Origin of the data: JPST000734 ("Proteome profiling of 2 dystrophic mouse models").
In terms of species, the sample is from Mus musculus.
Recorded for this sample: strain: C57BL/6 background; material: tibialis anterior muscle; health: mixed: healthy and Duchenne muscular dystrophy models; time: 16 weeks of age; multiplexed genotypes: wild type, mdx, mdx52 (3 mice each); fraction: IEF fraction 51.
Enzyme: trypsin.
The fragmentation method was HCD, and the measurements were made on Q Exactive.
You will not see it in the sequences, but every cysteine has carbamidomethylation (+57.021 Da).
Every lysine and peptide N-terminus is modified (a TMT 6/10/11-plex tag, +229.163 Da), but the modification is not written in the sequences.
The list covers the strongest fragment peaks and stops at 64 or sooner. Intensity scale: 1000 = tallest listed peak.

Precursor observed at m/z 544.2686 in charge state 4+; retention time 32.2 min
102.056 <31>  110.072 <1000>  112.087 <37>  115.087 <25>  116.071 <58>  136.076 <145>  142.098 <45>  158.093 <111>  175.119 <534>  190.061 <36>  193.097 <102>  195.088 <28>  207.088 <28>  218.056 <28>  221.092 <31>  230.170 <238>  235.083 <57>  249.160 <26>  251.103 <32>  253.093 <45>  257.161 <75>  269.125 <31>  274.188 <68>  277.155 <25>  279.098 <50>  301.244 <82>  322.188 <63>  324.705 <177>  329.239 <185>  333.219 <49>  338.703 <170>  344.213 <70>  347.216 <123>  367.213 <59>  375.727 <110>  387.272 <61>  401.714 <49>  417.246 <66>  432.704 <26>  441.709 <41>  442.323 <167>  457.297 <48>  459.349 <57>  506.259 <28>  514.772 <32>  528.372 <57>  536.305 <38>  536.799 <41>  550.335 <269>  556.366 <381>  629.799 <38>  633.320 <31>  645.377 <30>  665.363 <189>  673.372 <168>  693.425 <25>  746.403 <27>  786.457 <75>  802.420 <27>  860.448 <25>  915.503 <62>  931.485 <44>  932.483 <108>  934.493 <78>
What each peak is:
m/z 110.072: Imm-H
m/z 112.087: Imm-R-NH3
m/z 136.076: Imm-Y
m/z 158.093: y1-NH3
m/z 175.119: y1
m/z 193.097: int. GY-CO
m/z 195.088: int. HG
m/z 221.092: int. GY
m/z 230.170: intact tag
m/z 249.160: int. YI-CO
m/z 251.103: int. YD-CO
m/z 253.093: int. HD
m/z 257.161: y2-NH3
m/z 274.188: y2
m/z 277.155: int. YI
m/z 279.098: int. YD
m/z 301.244: a1
m/z 329.239: b1
m/z 338.703: b4-NH3^2+
m/z 347.216: b4^2+
m/z 367.213: b5-NH3^2+
m/z 375.727: b5^2+
m/z 387.272: y3
m/z 401.714: y6^2+
m/z 442.323: b2
m/z 506.259: b7-NH3^2+
m/z 514.772: b7^2+
m/z 528.372: a3
m/z 550.335: y4
m/z 556.366: b3
m/z 629.799: b9^2+
m/z 665.363: y5
m/z 693.425: b4
m/z 802.420: y6
Peptide candidates:
1. VLNHGYDDDNHDYIVR (prob. 99%)
Monoisotopic mass: 2173.0391 Da; Mass error: +2.8 ppm; Explained intensity: 73%; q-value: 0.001; Source protein: Dual specificity tyrosine-phosphorylation-regulated kinase 1B (Dyrk1b, Q9Z188); Taxon: Mus musculus; Measured neutral mass: 2173.045 Da; Residues whose order the peaks leave open: Y6-D7